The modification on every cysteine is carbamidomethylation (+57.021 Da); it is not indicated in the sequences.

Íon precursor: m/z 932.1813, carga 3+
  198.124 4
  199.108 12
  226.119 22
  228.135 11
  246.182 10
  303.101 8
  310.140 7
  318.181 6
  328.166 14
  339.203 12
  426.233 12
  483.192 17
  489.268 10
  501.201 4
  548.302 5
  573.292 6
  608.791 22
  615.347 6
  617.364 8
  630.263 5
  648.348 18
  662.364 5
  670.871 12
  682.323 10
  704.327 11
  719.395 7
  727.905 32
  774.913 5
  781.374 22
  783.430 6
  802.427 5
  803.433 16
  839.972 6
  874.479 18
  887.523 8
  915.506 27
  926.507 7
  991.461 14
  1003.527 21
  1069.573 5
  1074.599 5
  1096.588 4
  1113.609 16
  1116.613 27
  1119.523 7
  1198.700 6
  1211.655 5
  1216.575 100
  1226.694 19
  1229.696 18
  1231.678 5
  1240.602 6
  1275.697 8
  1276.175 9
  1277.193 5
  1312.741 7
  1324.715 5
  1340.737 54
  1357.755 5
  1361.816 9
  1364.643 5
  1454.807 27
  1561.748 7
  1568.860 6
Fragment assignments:
y2 +VK	246.182
y4 +NE	489.268
y5 +K	617.364
y7 +AW	874.479
y8 +E	1003.527
y9 +L	1116.613
y10 +L	1229.696
y10^2+	615.347
y11 +Q	1357.755
y12 +P	1454.807
y12^2+	727.905
y13 +N	1568.860
b2 +LN	228.135
b5 +YTR	648.348
b7 +PG	802.427
b8 +L	915.506
b10 +PT	1113.609
b11 +L	1226.694
b12 +N	1340.737
b12^2+	670.871
b13^2+ +P	719.395
b14^2+ +Q	783.430
b15^2+ +L	839.972
b23^2+	1324.715
y22-NH3^2+	1275.697
b10-NH3	1096.588
b10-H2O^2+	548.302
b12-NH3^2+	662.364
b14-NH3^2+	774.913
a11	1198.700
a12	1312.741
precursor-NH3^3+	926.507
internal PQ-CO	198.124
internal PT	199.108
internal PQ	226.119
internal PQL	339.203
internal PTLN	426.233
Match: LNYTRPGLPTLNPQLLEAWKNEVK, confident, 99%
PTMs: none; Elemental formula: C128H204N34O36; Calculated monoisotopic mass: 2793.5177 Da; Precursor mass error: +1.5 ppm; Bonds covered: 16 of 23; Protein match: Zinc finger protein 512B (ZNF512B, Q96KM6)

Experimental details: Origin (species): Homo sapiens. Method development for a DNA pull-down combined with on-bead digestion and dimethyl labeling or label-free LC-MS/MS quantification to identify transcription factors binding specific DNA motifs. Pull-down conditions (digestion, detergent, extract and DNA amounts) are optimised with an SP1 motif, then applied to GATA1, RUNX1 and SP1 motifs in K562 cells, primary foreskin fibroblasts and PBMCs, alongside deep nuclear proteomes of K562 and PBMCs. Conditions of this sample: treatment: SP1 motif DNA; method: label-free; reduction/alkylation: TCEP and MMTS. Enzyme used for proteolysis: trypsin. The data were collected using HCD fragmentation.